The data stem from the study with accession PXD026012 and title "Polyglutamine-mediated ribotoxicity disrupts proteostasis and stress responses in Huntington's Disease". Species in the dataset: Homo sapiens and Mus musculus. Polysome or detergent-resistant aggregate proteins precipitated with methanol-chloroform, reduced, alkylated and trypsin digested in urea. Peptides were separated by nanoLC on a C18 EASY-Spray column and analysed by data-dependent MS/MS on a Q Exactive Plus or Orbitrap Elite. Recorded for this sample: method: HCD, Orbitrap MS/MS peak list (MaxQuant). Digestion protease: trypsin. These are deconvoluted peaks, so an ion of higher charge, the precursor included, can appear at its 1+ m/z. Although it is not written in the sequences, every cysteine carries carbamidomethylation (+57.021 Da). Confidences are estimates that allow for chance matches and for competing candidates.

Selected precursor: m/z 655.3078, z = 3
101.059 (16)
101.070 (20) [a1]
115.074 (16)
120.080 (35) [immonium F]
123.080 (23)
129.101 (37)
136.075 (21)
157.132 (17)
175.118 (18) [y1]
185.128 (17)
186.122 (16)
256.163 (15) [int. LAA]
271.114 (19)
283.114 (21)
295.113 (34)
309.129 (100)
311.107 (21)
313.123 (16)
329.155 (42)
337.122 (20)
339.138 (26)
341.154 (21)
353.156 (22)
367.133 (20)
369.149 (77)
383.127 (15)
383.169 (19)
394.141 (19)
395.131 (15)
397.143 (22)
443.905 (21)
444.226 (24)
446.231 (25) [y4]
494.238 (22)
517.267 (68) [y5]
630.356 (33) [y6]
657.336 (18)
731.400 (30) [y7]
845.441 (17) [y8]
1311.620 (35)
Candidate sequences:
- QQEQSFQDQNTLAAEAR - highly likely
Monoisotopic mass: 1962.9031 Da
Precursor error: -0.8 ppm
Intensity explained: 24%
Bonds covered: 6 of 16
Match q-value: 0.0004
Observed mass: 1962.902 Da
Residues the ladder does not order: Q1-Q9, A14-A16